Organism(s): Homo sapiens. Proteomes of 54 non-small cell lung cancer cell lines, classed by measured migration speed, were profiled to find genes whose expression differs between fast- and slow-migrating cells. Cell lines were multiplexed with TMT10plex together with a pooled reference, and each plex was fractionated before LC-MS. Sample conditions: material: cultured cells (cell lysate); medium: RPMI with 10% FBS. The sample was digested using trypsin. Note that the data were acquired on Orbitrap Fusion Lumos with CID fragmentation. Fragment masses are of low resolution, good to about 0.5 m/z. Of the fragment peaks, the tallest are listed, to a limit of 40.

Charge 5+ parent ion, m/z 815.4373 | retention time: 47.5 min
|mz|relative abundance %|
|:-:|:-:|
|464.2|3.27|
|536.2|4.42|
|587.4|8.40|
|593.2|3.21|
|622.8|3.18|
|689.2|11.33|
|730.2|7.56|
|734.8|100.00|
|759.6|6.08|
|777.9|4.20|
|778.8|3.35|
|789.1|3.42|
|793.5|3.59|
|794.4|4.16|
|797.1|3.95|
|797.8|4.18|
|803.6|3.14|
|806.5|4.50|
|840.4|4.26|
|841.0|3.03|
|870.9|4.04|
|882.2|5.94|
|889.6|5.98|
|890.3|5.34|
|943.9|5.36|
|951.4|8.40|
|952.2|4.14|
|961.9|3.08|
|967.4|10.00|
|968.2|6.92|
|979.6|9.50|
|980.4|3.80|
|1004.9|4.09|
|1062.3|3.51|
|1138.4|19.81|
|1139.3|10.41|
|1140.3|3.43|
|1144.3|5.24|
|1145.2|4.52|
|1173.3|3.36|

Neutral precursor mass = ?
The value is 4072.150 Da, the product of (m/z − 1.00728) and 5.

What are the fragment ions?
536.2  y_2+
730.2  y_4+
1173.3  y_7+
587.4  y_7++
1004.9  y_14++
979.6  y_18+++
593.2  b_3+
793.5  b_5+
1138.4  b_8+
967.4  b_19+++

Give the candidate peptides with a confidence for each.
* (+229.16)-TFDSIVMDPK(+229.16)K(+229.16)DVLIEFYAPWC(+57.02)GHC(+57.02)K(+229.16), 0.99

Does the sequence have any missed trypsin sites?
Yes, 2; the enzyme did not cut after K10 and K11.

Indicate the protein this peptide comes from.
Protein disulfide-isomerase A4 (PDIA4, P13667), residues 534 to 559.